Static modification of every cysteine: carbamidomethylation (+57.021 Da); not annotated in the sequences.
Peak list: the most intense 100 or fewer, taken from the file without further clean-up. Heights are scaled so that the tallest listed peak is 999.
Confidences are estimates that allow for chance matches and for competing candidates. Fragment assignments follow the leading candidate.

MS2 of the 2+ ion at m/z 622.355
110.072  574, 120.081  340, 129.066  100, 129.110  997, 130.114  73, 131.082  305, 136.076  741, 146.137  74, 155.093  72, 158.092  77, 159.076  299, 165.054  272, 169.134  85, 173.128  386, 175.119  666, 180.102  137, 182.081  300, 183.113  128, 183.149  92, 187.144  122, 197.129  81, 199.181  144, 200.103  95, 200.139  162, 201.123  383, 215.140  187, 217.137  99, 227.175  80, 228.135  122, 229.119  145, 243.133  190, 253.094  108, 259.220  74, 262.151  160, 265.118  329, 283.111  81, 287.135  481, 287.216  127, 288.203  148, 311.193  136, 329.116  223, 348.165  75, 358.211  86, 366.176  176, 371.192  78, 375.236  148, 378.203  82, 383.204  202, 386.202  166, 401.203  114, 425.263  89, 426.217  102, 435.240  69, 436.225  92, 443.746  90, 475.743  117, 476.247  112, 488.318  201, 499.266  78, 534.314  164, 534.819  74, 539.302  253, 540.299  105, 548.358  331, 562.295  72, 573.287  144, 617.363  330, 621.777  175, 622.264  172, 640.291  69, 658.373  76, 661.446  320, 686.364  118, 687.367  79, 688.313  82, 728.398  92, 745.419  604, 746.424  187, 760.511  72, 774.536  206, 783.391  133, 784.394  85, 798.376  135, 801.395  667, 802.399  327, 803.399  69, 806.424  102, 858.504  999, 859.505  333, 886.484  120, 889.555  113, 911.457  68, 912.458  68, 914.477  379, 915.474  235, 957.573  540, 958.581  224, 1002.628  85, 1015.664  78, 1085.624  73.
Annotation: 175.119 = y(1) +R | 262.151 = y(2) +S | 375.236 = y(3) +L | 488.318 = y(4) +L | 617.363 = y(5) +E | 745.419 = y(6) +Q | 858.504 = y(7) +L | 957.573 = y(8) +V | 1085.624 = y(9) +Q | 159.076 = b(2) +SA | 287.135 = b(3) +Q | 386.202 = b(4) +V | 158.092 = y(1)-NH3 | 358.211 = y(3)-NH3 | 728.398 = y(6)-NH3 | 534.314 = y(9)-H2O++ | 131.082 = a(2) | 371.192 = int LQE | 534.819 = y(9)-H2O++ M+1 | 746.424 = y(6) M+1 | 859.505 = y(7) M+1 | 958.581 = y(8) M+1
Assignment: SAQVLQELLSR
Match confidence: 99%
Molecular formula: C53H94N16O18
Matched intensity: 31%
Backbone bonds with an ion: 9 of 10
Organism: Homo sapiens
Cleavage: one end was not made by the enzyme
Stretches of unproven order: S1-A2

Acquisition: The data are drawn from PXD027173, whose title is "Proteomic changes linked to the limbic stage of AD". Sample: Homo sapiens. The sample: material: brain tissue, entorhinal cortex; clinical group: Alzheimer's disease (Braak stage III-IV); extract: NAS-d3 chemical acetylation, unenriched peptides (global proteome and acetylome). Digested with trypsin. The fragmentation method was HCD, and the measurements were made on Q Exactive HF.